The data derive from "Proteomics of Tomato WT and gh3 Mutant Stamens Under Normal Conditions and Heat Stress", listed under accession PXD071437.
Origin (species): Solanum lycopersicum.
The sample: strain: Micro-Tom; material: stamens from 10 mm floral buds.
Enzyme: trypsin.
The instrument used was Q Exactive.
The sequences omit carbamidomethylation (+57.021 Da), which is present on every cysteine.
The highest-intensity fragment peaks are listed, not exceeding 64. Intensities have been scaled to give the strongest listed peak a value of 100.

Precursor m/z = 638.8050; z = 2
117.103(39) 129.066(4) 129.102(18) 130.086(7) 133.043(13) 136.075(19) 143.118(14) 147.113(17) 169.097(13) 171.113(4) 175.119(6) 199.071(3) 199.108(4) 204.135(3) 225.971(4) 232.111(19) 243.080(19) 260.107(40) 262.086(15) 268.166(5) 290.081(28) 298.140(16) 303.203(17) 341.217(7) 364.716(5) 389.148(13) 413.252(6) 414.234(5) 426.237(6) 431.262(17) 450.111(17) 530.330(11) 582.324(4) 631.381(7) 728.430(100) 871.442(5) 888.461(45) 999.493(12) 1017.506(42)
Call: VCECPTVQGVK [almost certain, 99%]
Modified residues: only the fixed ones
Formula: C52H89N15O18S2
Calculated monoisotopic mass: 1275.5951 Da
Mass error: +0.2 ppm
Explained intensity: 76%
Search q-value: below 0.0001
Source protein: EGF-like calcium-binding domain-containing protein (LOC101261176, A0A3Q7IJ81)
Position in protein: 443-453
Species: Solanum lycopersicum
Neutral mass: 1275.595 Da
Order not fixed by the main ion series: V1-C2, G9-V10
Peaks accounted for: 728.430 -> y7, 888.461 -> y8, 1017.506 -> y9, 260.107 -> b2, 290.081 -> internal CE, 232.111 -> a2, 129.102 -> y1-H2O, 303.203 -> y3, 147.113 -> y1, 450.111 -> internal CEC, 431.262 -> y4, 262.086 -> internal CE-CO, 133.043 -> Imm-C(cam), 389.148 -> b3, 999.493 -> y9-H2O, 530.330 -> y5, 631.381 -> y6, 130.086 -> y1-NH3, 426.237 -> internal PTVQ, 413.252 -> y4-H2O, 364.716 -> y7(2+), 414.234 -> y4-NH3, 871.442 -> y8-NH3, 171.113 -> internal PT-CO, 199.108 -> internal PT, 582.324 -> internal PTVQGV